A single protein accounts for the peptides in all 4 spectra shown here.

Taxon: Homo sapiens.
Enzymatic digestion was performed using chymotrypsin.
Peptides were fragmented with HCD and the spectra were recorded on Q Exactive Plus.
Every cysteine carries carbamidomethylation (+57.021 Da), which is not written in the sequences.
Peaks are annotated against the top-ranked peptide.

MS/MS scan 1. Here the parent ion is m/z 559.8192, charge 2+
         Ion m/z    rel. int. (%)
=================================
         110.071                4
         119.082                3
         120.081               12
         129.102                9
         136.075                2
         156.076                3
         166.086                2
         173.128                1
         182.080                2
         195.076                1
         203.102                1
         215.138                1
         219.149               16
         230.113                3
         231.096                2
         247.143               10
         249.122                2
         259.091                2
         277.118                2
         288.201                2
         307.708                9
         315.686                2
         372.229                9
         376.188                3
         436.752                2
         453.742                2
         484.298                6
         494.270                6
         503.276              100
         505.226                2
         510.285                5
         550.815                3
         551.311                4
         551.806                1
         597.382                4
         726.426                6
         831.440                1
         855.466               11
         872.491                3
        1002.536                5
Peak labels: 120.081 (imm. F), 219.149 (a2), 231.096 (int. EE-28), 247.143 (b2), 249.122 (int. FE-28), 259.091 (int. EE), 277.118 (int. FE), 288.201 (y2), 307.708 (y5^2), 372.229 (y6^2), 376.188 (b3), 436.752 (y7^2), 484.298 (y4-17), 494.270 (b8^2), 505.226 (b4), 510.285 (y8^2), 550.815 (precursor-18^2), 551.311 (precursor-17^2), 597.382 (y5-17), 726.426 (y6-17), 831.440 (b7), 855.466 (y7-17), 872.491 (y7), 1002.536 (y8-17)
Top candidate: VFEEIGRRL
Reliability: 99%
Other candidates: none

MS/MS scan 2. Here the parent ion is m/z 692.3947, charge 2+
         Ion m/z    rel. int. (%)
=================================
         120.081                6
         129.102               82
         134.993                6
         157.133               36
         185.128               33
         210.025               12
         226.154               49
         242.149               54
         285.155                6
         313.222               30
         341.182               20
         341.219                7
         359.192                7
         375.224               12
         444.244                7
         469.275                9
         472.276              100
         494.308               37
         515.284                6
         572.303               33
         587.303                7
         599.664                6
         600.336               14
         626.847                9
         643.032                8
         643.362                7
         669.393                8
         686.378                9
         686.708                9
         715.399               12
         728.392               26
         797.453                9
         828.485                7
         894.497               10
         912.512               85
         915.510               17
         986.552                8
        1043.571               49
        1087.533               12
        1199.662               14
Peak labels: 157.133 (a2), 185.128 (b2), 226.154 (int. PK), 242.149 (b3), 285.155 (int. GVGA), 313.222 (a4), 341.182 (int. KDP), 341.219 (b4), 375.224 (y3), 444.244 (int. SIKD), 469.275 (b6), 472.276 (y4), 587.303 (y5), 600.336 (y12^2), 626.847 (b13^2), 669.393 (b8), 715.399 (y6), 828.485 (y7), 894.497 (b10-18), 912.512 (b10), 915.510 (y8), 986.552 (y9), 1043.571 (y10), 1199.662 (y12)
Top candidate: ALGVGASIKDPKDL
Reliability: 99%
Other candidates: none

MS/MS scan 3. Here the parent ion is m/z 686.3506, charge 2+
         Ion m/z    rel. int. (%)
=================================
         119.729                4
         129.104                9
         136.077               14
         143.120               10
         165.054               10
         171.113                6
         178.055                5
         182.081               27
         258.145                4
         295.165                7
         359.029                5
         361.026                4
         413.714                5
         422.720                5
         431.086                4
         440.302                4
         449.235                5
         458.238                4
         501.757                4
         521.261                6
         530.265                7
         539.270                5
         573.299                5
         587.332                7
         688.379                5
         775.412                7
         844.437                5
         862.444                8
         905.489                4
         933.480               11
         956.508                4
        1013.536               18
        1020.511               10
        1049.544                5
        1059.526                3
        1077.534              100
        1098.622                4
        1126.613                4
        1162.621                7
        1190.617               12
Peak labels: 136.077 (imm. Y), 171.113 (int. GI), 182.081 (y1), 258.145 (int. SGI), 295.165 (y2), 422.720 (b8-18^2), 458.238 (b9-18^2), 501.757 (b10-18^2), 530.265 (b11-18^2), 539.270 (b11^2), 587.332 (b5), 688.379 (b6), 775.412 (b7), 844.437 (b8-18), 862.444 (b8), 905.489 (a9), 933.480 (b9), 956.508 (b10-64), 1013.536 (b11-64), 1020.511 (b10), 1049.544 (a11), 1059.526 (b11-18), 1077.534 (b11), 1126.613 (b12-64), 1162.621 (a12), 1190.617 (b12)
Top candidate: GRIIM(ox)TSSASGIY
Reliability: 99%
Other candidates: none

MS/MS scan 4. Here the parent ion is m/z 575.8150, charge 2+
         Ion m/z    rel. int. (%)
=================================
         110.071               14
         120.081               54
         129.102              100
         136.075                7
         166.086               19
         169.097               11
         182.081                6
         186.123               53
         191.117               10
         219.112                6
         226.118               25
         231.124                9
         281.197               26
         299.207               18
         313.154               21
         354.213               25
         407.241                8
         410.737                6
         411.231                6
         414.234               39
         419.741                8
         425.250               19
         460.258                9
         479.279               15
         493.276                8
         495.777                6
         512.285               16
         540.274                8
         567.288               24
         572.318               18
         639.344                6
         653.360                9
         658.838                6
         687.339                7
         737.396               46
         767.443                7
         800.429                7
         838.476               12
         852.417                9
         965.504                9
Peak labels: 120.081 (imm. F), 166.086 (y1), 169.097 (b2-17), 186.123 (b2), 191.117 (int. AF-28), 219.112 (int. AF), 226.118 (int. PQ), 281.197 (b3-18), 299.207 (b3), 313.154 (y2), 354.213 (int. PQK), 410.737 (b8-18^2), 411.231 (b8-17^2), 414.234 (b4), 419.741 (b8^2), 425.250 (int. PQKA), 493.276 (b9^2), 512.285 (y4), 572.318 (int. PQKAF), 639.344 (b6), 737.396 (y6), 767.443 (b7), 838.476 (b8), 852.417 (y7), 965.504 (y8)
Top candidate: GKLDPQKAFF
Reliability: 99%
Other candidates: none

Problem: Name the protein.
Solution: Peroxisomal multifunctional enzyme type 2 (HSD17B4, P51659).

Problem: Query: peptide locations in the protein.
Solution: GRIIMTSSASGIY (144-156), ALGVGASIKDPKDL (348-361), VFEEIGRRL (627-635), GKLDPQKAFF (701-710).

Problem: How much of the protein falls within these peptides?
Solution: Of 736 residues, they cover 46 (6%).